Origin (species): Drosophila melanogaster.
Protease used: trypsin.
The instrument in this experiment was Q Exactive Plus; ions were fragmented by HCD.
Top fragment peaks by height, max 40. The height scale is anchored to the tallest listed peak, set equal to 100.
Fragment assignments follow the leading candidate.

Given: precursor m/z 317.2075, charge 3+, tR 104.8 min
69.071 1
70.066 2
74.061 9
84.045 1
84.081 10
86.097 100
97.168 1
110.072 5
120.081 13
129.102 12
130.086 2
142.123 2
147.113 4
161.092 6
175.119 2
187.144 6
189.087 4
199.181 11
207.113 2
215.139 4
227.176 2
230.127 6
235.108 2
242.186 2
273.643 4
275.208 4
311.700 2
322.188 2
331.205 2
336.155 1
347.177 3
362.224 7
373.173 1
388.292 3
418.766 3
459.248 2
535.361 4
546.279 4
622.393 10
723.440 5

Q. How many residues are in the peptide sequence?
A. Number of residues: 8.

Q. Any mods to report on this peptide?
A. Negative.

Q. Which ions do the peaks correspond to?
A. y1 +K 147.11; y1²⁺ 74.06; y2 +K 275.21; y3 +L 388.29; y4 +F 535.36; y5 +S 622.39; y5²⁺ 311.70; y6 +T 723.44; y6²⁺ 362.22; y7²⁺ +L 418.77; b2 +LL 227.18; y1-H2O 129.10; y1-NH3 130.09; a2 199.18; int. TS-CO 161.09; int. LT-CO 187.14; int. TS 189.09; int. SF-CO 207.11; int. LT 215.14; int. SF 235.11; int. LK 242.19; int. TSF 336.16; Imm-K-NH3 84.08; Imm-L/I 86.10; Imm-F 120.08

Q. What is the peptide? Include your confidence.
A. LLTSFLKK, 99%

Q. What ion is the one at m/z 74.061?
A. mz=74.061; ion=y1²⁺; description=the last residue (K), charge 2+

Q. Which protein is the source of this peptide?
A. Dynein heavy chain, cytoplasmic (Dhc64C, P37276), residues 4248 to 4255.

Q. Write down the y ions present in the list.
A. y1, y2, y3, y4, y5, y6 and y7.

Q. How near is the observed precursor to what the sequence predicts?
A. The m/z calculates to 317.2075, so the error is -0.1 ppm.